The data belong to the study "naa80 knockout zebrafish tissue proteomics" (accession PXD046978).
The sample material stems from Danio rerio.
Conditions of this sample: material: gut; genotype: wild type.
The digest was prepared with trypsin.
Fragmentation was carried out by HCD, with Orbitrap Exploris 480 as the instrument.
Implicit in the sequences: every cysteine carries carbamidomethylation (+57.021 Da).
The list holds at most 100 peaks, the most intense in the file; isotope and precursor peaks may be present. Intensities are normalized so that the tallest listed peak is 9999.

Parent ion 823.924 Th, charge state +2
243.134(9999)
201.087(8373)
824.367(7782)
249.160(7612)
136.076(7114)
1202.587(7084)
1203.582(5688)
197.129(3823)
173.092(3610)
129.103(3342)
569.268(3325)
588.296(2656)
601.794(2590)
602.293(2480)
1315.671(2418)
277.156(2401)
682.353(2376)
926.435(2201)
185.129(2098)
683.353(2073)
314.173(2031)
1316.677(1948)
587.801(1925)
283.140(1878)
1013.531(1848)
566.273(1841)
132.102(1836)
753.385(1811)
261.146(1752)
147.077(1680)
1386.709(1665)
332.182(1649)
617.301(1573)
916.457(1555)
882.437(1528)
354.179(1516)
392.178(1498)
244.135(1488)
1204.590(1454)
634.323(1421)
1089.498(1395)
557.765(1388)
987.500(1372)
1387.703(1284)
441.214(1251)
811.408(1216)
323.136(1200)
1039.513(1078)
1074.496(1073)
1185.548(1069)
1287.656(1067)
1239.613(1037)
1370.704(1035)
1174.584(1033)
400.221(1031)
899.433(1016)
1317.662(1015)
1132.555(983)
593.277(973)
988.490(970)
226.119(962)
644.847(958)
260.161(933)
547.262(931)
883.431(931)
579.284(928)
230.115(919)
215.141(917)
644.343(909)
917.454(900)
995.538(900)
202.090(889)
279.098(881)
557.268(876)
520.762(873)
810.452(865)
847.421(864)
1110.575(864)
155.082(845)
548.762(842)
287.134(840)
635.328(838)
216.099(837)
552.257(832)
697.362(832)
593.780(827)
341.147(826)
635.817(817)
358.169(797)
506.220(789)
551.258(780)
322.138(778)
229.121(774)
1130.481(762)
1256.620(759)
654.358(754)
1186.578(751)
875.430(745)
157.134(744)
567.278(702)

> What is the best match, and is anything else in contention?
LYDNKPGQASGAIAEI
Estimated probability: 99%

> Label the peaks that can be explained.
132.10	y1
136.08	imm Y
155.08	int PG
157.13	int AI-CO
173.09	int AE-CO
185.13	int AI
201.09	int AE
202.09	int AE isotope
216.10	int ASG
243.13	y2-H2O
244.14	y2-H2O isotope
249.16	a2
261.15	y2
277.16	b2
279.10	int YD
283.14	int PGQ
287.13	int QAS
314.17	y3-H2O
332.18	y3
354.18	int PGQA
392.18	b3
441.21	int PGQAS
506.22	b4
557.27	b11-H2O++
557.77	b11-NH3++
566.27	b11++
593.28	b12-NH3++
593.78	b12-NH3++ isotope
601.79	b12++
602.29	b12++ isotope
617.30	b5-NH3
634.32	b5
635.33	b5 isotope
899.43	b8-NH3
916.46	b8
917.45	b8 isotope
987.50	b9
1013.53	y11
1174.58	a12
1185.55	b12-NH3
1202.59	b12
1203.58	b12 isotope
1204.59	b12 2nd isotope
1315.67	b13
1316.68	b13 isotope
1370.70	y14
1386.71	b14
1387.70	b14 isotope

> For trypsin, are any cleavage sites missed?
No missed sites.